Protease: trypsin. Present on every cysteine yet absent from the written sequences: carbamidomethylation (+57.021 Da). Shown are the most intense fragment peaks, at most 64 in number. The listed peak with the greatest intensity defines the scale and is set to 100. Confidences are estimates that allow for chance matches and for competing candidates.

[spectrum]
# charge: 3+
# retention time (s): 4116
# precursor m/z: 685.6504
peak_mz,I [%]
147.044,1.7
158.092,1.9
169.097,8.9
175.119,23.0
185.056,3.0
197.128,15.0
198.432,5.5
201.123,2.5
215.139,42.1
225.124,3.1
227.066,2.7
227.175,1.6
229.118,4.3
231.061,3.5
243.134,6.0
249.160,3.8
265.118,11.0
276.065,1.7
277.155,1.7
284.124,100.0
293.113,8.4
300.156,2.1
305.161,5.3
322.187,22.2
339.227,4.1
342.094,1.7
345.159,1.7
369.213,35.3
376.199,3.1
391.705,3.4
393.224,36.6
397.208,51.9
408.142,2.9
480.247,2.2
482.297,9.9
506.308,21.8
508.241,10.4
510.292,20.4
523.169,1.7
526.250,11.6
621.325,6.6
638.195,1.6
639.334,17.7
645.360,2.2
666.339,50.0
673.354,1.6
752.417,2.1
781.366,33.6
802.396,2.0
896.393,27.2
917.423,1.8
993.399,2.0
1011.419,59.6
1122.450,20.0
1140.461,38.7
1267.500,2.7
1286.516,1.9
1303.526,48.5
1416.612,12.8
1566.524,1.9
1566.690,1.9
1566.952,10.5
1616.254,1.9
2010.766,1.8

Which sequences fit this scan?
#1 EIPADIIYEDDDCLAFR, probability 0.99

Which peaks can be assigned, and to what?
284.124 internal PAD | 1011.419 y8 | 397.208 internal IPAD | 666.339 y5 | 1303.526 y10 | 215.139 a2 | 1140.461 y9 | 393.224 y3 | 781.366 y6 | 896.393 y7 | 175.119 y1 | 322.187 y2 | 506.308 y4 | 510.292 internal PADII | 1122.450 y9-H2O | 639.334 b6 | 1416.612 y11 | 526.250 b5 | 265.118 internal YE-CO | 508.241 b5-H2O | 169.097 internal PA | 293.113 internal YE | 621.325 b6-H2O | 243.134 b2 | 305.161 y2-NH3 | 229.118 internal DI | 249.160 internal IY-CO | 231.061 internal DD | 225.124 b2-H2O | 376.199 y3-NH3 | 408.142 internal YED | 201.123 internal DI-CO | 752.417 b7 | 300.156 internal ADI | 158.092 y1-NH3 | 276.065 internal DC | 523.169 internal YEDD | 345.159 internal CLA | 277.155 internal IY | 227.175 internal II | 673.354 internal PADIIY